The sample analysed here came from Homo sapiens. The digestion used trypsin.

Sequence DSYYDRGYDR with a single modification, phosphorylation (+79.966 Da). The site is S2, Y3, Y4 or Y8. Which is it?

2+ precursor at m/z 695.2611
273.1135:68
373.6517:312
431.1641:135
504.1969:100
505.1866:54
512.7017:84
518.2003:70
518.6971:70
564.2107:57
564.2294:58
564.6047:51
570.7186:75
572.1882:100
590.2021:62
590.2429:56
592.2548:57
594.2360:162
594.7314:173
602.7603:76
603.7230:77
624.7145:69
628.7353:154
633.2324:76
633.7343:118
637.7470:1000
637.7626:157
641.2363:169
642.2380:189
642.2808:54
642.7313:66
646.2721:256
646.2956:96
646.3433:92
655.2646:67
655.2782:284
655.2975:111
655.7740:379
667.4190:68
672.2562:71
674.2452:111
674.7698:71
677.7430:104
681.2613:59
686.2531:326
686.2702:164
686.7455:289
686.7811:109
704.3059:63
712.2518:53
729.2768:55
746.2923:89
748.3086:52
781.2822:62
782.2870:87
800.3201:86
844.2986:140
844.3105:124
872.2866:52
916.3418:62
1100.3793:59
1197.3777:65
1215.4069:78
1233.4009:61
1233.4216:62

Y8 is the modified position, so the peptide reads DSYYDRGY[Phospho]DR. A fit to y5²⁺ at 373.6517, y6²⁺ at 431.1641 and y5 at 746.2923 is obtained with Y8 and not with Y4. Take y5²⁺ at 373.6517, y6²⁺ at 431.1641 and y5 at 746.2923: this evidence fits Y8 and not Y3. When tested against y5²⁺ at 373.6517, y6²⁺ at 431.1641 and y8²⁺ at 594.2360, the placement at Y8 holds and the placement at S2 does not.

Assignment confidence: almost certain
Peaks accounted for:
| m/z | ion |
|---|---|
| 637.7470 | y9²⁺ |
| 686.2531 | precursor-H2O²⁺ |
| 373.6517 | y5²⁺ |
| 686.7455 | precursor-NH3²⁺ |
| 646.2721 | precursor-H3PO4²⁺ |
| 594.2360 | y8²⁺ |
| 628.7353 | y9-H2O²⁺ |
| 844.2986 | y6-NH3 |
| 431.1641 | y6²⁺ |
| 572.1882 | y4-H2O |
| 746.2923 | y5 |
| 800.3201 | b6 |
| 512.7017 | y7²⁺ |
| 1215.4069 | b9 |
| 1197.3777 | b9-H2O |
| 590.2021 | y4 |
| 1100.3793 | b8 |
| 729.2768 | y5-NH3 |